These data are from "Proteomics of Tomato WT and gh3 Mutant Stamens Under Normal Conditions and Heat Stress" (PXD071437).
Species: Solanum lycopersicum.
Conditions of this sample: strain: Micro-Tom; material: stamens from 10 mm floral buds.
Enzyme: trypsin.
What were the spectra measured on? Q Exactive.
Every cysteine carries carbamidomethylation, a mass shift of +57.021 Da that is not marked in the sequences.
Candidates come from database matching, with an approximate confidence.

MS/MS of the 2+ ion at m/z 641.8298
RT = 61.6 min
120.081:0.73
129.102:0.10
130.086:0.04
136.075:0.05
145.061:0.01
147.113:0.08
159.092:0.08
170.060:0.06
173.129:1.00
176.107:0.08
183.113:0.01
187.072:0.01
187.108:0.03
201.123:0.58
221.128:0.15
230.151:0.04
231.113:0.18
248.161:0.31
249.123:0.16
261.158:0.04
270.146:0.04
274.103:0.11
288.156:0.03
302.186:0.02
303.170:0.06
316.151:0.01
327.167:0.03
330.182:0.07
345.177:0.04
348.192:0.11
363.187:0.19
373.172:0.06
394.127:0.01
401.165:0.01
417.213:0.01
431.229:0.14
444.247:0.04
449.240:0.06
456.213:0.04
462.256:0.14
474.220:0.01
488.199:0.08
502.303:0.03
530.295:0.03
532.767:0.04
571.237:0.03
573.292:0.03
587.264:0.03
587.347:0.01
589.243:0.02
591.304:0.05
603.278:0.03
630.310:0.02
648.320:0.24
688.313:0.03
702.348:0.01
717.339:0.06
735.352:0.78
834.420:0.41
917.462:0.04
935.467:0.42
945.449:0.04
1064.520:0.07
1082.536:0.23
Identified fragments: 120.081 = Imm-F; 129.102 = y(1)-H2O; 130.086 = y(1)-NH3; 145.061 = int. SG; 147.113 = y(1); 173.129 = a(2); 183.113 = b(2)-H2O; 187.072 = int. GE; 187.108 = int. VS; 201.123 = b(2); 221.128 = int. FT-CO; 230.151 = y(2)-H2O; 231.113 = int. FT-H2O; 248.161 = y(2); 249.123 = int. FT; 261.158 = int. LF; 270.146 = int. TVS-H2O; 274.103 = int. SGE; 288.156 = int. TVS; 316.151 = y(6)-NH3++; 330.182 = b(3)-H2O; 345.177 = y(3)-H2O; 348.192 = b(3); 363.187 = y(3); 373.172 = int. VSGE; 401.165 = int. GEVD; 431.229 = b(4)-H2O; 444.247 = y(4)-H2O; 449.240 = b(4); 462.256 = y(4); 530.295 = b(5)-H2O; 532.767 = y(10)-H2O++; 573.292 = y(5)-H2O; 591.304 = y(5); 630.310 = y(6)-H2O; 648.320 = y(6); 717.339 = y(7)-H2O; 735.352 = y(7); 834.420 = y(8); 917.462 = y(9)-H2O; 935.467 = y(9); 1064.520 = y(10)-H2O; 1082.536 = y(10)
Peptide: SLFTVSGEVDTK 99%
Chemical formula: C56H91N13O21; Monoisotopic mass: 1281.6452 Da; Share of listed intensity explained: 90%; Cleavages seen: 10 of 11; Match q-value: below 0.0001; Observed mass: 1281.645 Da